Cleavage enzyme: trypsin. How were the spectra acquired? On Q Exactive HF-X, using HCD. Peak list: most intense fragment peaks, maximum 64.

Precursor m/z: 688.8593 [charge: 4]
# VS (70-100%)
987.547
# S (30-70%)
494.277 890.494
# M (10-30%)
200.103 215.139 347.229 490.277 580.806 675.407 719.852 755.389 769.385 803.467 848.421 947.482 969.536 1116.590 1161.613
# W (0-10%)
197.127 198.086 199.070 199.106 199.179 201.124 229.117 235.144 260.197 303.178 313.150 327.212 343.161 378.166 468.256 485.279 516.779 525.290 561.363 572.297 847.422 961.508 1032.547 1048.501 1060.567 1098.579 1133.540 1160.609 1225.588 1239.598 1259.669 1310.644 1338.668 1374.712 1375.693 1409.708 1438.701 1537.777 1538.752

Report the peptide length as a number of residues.
Length: 24 residues.

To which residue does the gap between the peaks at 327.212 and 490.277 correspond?
Observed difference: 163.065. Matching residue: tyrosine (Y). Residue mass: 163.063.

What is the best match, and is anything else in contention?
RGIYKDDIAQVDYVEPSQNTISLK [secure, 99%]

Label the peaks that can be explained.
internal TI-H2O (197.127) | internal AQ (200.103) | internal IS (201.124) | internal TI (215.139) | internal DI (229.117) | y2 (260.197) | internal PSQ (313.150) | b3 (327.212) | internal QVD (343.161) | y3 (347.229) | internal VDY (378.166) | y9-H2O^2 (485.279) | b4 (490.277) | y9^2 (494.277) | b9^2 (516.779) | y5 (561.363) | b10-NH3^2 (572.297) | b10^2 (580.806) | y6 (675.407) | b13^2 (769.385) | y7 (803.467) | b7 (848.421) | y8 (890.494) | b8 (961.508) | y9-H2O (969.536) | y9 (987.547) | b9 (1032.547) | y10-H2O (1098.579) | y10 (1116.590) | b10 (1160.609) | b10 isotope (1161.613) | b11 (1259.669) | b12 (1374.712) | b13 (1537.777)

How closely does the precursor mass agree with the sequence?
Calculation gives m/z 688.8593, hence an error of +0.1 ppm.

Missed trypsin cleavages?
2 missed: after R1 and K5.

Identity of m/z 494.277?
That peak, m/z 494.277, is y9^2: the last 9 residues (PSQNTISLK), charge 2+.

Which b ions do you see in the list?
b3, b4, b7, b8, b9, b10, b11, b12 and b13.